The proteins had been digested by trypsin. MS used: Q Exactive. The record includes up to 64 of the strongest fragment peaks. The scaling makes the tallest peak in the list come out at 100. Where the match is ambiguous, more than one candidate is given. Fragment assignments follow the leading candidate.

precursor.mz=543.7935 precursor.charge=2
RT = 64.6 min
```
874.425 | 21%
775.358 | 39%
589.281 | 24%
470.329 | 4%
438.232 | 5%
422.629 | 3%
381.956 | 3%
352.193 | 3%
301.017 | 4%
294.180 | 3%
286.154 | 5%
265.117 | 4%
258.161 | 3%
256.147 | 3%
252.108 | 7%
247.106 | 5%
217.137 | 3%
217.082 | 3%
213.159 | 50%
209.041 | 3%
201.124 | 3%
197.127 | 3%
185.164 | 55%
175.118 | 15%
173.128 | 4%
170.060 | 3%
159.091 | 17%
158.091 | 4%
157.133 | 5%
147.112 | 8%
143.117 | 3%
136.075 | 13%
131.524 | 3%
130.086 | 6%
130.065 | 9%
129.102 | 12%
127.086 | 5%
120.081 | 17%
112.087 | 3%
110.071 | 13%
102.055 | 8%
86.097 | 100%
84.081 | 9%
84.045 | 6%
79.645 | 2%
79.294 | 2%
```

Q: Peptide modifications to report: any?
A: No, nothing to report.

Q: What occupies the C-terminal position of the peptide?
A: The residue is arginine (R).

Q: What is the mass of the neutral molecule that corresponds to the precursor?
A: Using (m/z − 1.00728) × 2, the mass is 1085.572 Da.

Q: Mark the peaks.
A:
mz,ion
175.118,y1
589.281,y5
775.358,y6
874.425,y7
213.159,b2
158.091,y1-NH3
185.164,a2
258.161,internal-VW-CO
286.154,internal-VW
86.097,immonium L/I
112.087,immonium R-NH3
159.091,immonium W

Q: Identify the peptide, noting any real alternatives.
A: VLVWGNGWR (99%)